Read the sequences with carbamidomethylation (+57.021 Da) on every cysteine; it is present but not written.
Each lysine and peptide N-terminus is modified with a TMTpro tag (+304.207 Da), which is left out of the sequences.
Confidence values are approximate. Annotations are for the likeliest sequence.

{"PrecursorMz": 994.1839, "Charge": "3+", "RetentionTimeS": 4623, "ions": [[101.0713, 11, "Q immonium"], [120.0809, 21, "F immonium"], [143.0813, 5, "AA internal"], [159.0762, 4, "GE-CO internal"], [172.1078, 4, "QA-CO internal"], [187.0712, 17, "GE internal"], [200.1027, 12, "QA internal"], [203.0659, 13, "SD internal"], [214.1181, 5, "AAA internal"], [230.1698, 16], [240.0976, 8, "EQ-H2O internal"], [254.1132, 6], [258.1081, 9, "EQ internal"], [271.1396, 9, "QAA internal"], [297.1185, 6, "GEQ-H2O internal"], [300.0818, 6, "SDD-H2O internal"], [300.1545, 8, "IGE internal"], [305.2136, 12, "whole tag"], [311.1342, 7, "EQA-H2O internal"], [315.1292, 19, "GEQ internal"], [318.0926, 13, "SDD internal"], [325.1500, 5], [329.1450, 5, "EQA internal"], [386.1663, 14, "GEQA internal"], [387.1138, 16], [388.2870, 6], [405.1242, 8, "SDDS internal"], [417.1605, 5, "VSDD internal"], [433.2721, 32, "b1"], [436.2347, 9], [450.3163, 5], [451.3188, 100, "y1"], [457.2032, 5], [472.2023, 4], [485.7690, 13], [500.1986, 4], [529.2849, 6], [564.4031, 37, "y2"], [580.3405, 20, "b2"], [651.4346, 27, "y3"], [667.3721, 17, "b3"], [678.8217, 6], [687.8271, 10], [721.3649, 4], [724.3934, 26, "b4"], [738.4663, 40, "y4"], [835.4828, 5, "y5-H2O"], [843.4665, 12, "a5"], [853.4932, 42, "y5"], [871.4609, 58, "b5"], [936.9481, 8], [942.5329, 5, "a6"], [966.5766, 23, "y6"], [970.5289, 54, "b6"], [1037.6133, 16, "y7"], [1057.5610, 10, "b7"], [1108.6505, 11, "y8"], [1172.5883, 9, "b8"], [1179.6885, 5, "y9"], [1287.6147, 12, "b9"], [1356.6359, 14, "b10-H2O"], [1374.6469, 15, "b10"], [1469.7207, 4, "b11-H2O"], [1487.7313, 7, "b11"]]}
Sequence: QFSGFVSDDSIGEQAAALDSSLK (0.99)
Elemental formula: C118[13C]14H208N28[15N]4O45 | Calculated mass: 2979.5322 Da | Error: -0.8 ppm | Share of listed intensity explained: 87% | Cleavages seen: 20 of 22 | Species: Arabidopsis thaliana | Precursor neutral mass: 2979.530 Da

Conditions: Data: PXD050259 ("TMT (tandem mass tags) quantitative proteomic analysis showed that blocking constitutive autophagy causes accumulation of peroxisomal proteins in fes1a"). The sample under study is from Arabidopsis thaliana. Sample details: material: seedlings; medium: MS solid medium. Proteolysis: trypsin. Spectra were acquired by HCD fragmentation; the instrument was Q Exactive HF.